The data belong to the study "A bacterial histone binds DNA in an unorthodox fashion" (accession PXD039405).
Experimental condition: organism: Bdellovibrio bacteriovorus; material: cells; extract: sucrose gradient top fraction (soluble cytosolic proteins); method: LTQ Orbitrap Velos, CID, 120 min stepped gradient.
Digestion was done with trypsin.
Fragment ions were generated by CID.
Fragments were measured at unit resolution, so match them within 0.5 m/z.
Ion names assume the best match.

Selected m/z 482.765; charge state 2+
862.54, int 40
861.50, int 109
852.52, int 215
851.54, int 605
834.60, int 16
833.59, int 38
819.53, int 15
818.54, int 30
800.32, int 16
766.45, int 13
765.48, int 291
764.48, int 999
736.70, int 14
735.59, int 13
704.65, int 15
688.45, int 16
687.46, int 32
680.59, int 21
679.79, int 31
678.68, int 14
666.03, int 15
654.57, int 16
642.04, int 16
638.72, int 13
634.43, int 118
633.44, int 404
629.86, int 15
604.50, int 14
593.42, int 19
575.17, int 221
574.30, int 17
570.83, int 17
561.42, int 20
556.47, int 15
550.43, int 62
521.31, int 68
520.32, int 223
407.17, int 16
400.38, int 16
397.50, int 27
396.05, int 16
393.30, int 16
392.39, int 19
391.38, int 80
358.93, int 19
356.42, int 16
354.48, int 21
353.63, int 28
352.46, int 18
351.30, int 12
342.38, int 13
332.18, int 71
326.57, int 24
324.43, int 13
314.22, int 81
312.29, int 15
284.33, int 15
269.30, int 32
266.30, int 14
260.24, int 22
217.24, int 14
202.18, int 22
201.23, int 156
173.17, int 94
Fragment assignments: 173.17 a2, 201.23 b2, 260.24 y2, 314.22 b3-H2O, 332.18 b3, 391.38 y3, 392.39 y3+i, 520.32 y4, 521.31 y4+i, 633.44 y5, 634.43 y5+i, 687.46 b6-H2O, 688.45 b6-H2O+i, 764.48 y6, 765.48 y6+i, 818.54 b7, 819.53 b7+i, 833.59 y7-H2O, 834.60 y7-H2O+i, 851.54 y7, 852.52 y7+i
Proposed peptide: ISMLEMLK, probability 0.70 / ISMLEMIK, probability 0.30
These differ only by I and L, which have the same mass.